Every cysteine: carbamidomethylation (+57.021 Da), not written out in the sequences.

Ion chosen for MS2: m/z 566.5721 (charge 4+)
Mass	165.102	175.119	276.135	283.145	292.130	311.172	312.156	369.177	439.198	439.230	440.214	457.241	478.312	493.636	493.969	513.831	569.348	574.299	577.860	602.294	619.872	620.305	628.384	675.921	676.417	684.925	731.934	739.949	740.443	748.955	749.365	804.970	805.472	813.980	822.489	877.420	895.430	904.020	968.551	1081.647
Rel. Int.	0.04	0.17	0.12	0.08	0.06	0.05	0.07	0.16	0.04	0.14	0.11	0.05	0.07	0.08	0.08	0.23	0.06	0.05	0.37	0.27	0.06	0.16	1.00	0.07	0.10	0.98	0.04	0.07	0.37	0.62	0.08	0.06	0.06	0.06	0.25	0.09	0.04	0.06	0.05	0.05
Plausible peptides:
1. QSLGAYFQLTQAVRLGNLKR 90%
Modifications: none; Molecular formula: C101H167N31O28; Precursor error: -0.2 ppm; Matched intensity: 91%; Backbone bonds with an ion: 9 of 19; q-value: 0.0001; Protein match: Probable 26S proteasome non-ATPase regulatory subunit 3 (Rpn3, P25161); Taxon: Drosophila melanogaster; Neutral mass: 2262.259 Da; Residues the ladder does not order: Q1-A5, V13-K19
Labelled peaks:
* 175.119 = y1
* 276.135 = internal FQ
* 292.130 = internal GAY
* 311.172 = b3-H2O
* 312.156 = b3-NH3
* 369.177 = b4-NH3
* 439.198 = internal YFQ
* 439.230 = b5-H2O
* 440.214 = b5-NH3
* 457.241 = b5
* 478.312 = y8++
* 513.831 = y9++
* 569.348 = y10-NH3++
* 577.860 = y10++
* 602.294 = b6-H2O
* 619.872 = y11-NH3++
* 620.305 = b6
* 628.384 = y11++
* 675.921 = y12-H2O++
* 676.417 = y12-NH3++
* 684.925 = y12++
* 739.949 = y13-H2O++
* 740.443 = y13-NH3++
* 748.955 = y13++
* 749.365 = b7-H2O
* 813.980 = y14-NH3++
* 822.489 = y14++
* 877.420 = b8-H2O
* 895.430 = b8
* 904.020 = y15++

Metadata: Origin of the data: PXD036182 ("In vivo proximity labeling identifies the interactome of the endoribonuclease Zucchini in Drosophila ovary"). Species: Drosophila melanogaster. Digest: trypsin. MS instrument: Orbitrap Eclipse | fragmentation: HCD.